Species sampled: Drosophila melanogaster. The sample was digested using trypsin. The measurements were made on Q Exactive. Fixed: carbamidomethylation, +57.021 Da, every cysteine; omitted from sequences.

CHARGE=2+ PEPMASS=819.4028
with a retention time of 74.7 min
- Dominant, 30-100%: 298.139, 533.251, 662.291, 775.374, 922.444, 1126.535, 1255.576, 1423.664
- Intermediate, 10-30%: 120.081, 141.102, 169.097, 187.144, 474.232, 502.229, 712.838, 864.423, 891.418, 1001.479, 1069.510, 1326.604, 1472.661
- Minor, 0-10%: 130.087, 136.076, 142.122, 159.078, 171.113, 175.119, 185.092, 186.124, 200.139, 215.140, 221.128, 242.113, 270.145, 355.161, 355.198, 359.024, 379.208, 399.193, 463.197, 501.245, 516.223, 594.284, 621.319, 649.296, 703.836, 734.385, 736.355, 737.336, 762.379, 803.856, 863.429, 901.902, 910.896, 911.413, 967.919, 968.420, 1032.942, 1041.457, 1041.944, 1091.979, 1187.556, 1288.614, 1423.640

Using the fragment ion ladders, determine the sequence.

Precursor m/z 819.4028, charge 2+, neutral mass 1636.791 Da.

The y ions, taken from the C-terminus, build up from water plus a proton (19.018):
y1 175.119: +156.101 = R
y 533.251: +358.132 = an unresolved gap
y 662.291: +129.040 = E
y 775.374: +113.083 = L/I
y 922.444: +147.070 = F
y 1069.510: +147.066 = F
y 1126.535: +57.025 = G
y 1255.576: +129.041 = E
y 1326.604: +71.028 = A
y 1423.664: +97.060 = P
Difference between MH+ and the last y ion: 214.13 = tentatively L/I + T, order unknown

Reading from the N-terminal end, the b series starts at a proton (1.007):
b2 215.140: +214.133 = tentatively L/I + T, order unknown
b 863.429: +648.289 = an unresolved gap

These steps get as far as [214.133 Da]PAEGFFLE[358.132 Da]R, leaving the gaps open. L is written for L/I.

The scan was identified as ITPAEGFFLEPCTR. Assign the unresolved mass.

IT weighs 214.132, for the gap of 214.133.
PC[+57.0215]T weighs 358.131, for the gap of 358.132.
Total: 1636.792 Da calculated, 1636.791 Da from the precursor.

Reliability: 99%
Peaks accounted for: 120.081 = F immonium | 141.102 = internal PA-CO | 169.097 = internal PA | 175.119 = y1 | 187.144 = a2 | 215.140 = b2 | 270.145 = internal TPA | 298.139 = internal PAE | 355.161 = internal PAEG | 502.229 = internal PAEGF | 516.223 = y4-NH3 | 533.251 = y4 | 649.296 = internal PAEGFF | 662.291 = y5 | 775.374 = y6 | 863.429 = b8 | 922.444 = y7 | 1069.510 = y8 | 1126.535 = y9 | 1255.576 = y10 | 1326.604 = y11 | 1423.664 = y12